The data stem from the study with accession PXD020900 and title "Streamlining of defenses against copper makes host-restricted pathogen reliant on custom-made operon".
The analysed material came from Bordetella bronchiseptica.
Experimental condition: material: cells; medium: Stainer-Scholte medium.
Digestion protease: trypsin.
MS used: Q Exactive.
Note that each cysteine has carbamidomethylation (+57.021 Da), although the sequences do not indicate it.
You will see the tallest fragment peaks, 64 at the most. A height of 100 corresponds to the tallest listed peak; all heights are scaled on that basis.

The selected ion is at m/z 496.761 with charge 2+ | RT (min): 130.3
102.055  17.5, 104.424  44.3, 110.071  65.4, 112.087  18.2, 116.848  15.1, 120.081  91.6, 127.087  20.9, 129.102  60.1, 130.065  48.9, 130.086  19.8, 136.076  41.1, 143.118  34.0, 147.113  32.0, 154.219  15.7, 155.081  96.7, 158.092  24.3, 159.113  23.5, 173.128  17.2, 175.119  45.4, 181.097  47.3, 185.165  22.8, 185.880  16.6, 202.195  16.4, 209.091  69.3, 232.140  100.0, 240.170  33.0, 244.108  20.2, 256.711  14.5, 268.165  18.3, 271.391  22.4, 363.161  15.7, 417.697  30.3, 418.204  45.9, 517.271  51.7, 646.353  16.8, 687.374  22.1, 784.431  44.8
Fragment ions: imm(R-NH3) at 112.087; y1-NH3+ at 158.092; y1+ at 175.119; a2+ at 181.097; b2+ at 209.091; y2+ at 232.140; PGL internal at 268.165; b4+ at 363.161; y4+ at 418.204; y5+ at 517.271; b7+ at 646.353; y7+ at 687.374; y8+ at 784.431
Candidate: (pyro)-QPPGLVADGR, 99%
Matched intensity: 39%
Cleavages seen: 8 of 9
From protein: Cytidylate kinase (cmk, Q9RND6)
Position in protein: 123-132
Measured neutral mass: 991.507 Da
Order not shown by the fragments: Q1-P2